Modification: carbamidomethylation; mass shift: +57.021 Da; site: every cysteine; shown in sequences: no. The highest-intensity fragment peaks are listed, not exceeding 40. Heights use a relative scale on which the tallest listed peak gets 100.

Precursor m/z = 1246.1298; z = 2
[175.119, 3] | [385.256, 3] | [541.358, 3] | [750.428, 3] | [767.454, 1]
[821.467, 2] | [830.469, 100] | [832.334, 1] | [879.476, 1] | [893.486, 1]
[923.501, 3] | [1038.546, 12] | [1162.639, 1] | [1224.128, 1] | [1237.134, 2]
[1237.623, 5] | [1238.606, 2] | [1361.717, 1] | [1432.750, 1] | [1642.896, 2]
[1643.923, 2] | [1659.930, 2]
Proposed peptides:
1. GATADTEADPIAAQAAQAAPERPLR [90%]
Modified residues: none
Elemental formula: C104H171N33O38
Mass error: -0.5 ppm
Explained intensity: 94%
Backbone bonds with an ion: 7 of 24
Protein match: Citrate synthase (gltA, Q0RUE9)
Residues: 431-455
Observed mass: 2490.245 Da
Residues the ladder does not order: G1-D5, T6-E7, A8-D9, P10-A19, P20-E21, P23-L24
Explained peaks: 175.12 y1 | 385.26 y3 | 541.36 y4 | 750.43 y6-NH3 | 767.45 y6 | 821.47 y7-NH3 | 830.47 y16++ | 832.33 b9 | 879.48 y17-NH3++ | 923.50 y18++ | 1038.55 y20++ | 1162.64 y11-NH3 | 1237.13 prec-H2O++ | 1237.62 prec-NH3++ | 1642.90 y16-NH3 | 1659.93 y16

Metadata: The sample was prepared from Frankia alni ACN14a. Conditions of this sample: strain: ACN14a. enzyme=trypsin. Instrument of acquisition: Q Exactive.